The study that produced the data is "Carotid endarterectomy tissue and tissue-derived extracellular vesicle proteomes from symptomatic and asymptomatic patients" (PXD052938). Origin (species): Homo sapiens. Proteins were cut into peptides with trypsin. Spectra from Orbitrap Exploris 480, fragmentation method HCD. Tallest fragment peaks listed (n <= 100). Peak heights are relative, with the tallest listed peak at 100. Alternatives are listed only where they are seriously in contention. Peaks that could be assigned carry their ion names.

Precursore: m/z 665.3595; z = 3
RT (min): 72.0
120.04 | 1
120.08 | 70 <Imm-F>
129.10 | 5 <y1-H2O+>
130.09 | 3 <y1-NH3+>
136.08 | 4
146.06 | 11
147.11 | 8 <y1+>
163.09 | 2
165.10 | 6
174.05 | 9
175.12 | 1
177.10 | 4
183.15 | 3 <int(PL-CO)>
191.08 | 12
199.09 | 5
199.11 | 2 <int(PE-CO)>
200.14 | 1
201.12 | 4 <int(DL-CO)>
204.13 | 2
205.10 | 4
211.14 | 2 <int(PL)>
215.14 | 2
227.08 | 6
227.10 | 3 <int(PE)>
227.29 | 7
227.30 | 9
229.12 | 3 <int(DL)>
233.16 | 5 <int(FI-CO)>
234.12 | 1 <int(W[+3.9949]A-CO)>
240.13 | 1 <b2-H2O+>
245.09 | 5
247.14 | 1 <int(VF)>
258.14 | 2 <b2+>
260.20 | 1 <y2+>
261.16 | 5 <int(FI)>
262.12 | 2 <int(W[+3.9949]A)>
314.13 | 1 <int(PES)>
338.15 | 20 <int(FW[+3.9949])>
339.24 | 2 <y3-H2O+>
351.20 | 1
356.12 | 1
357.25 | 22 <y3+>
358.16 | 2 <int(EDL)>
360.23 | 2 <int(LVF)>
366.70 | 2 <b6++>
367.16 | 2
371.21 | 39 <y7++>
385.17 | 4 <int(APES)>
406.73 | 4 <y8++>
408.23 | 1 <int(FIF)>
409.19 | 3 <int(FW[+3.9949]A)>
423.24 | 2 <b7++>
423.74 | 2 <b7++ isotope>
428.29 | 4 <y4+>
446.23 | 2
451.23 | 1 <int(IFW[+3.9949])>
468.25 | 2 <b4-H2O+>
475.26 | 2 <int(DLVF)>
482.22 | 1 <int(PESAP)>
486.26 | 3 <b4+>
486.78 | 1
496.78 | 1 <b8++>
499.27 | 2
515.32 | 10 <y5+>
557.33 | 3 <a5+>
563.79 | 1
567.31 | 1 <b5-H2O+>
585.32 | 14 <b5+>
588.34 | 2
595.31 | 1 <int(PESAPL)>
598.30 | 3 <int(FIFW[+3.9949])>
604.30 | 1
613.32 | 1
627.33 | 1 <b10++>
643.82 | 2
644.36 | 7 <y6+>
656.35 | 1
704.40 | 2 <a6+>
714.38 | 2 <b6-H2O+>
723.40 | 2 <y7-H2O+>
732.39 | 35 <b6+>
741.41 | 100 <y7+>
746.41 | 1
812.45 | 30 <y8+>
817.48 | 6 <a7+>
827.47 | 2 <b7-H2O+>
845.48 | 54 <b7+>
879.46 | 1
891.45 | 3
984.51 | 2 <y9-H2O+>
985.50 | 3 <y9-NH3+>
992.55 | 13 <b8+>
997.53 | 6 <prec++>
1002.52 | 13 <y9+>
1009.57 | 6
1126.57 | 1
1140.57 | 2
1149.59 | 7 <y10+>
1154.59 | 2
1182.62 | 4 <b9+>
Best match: KEDLVFIFW[+3.9949]APESAPLK
ID confidence: 90%
Mods: oxidation to kynurenine on W9 | Calculated mass: 1993.0561 Da | Explained intensity: 82% | Backbone bonds with an ion: 14 of 16 | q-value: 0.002 | Stretches of unproven order: K1-E2, D3-L4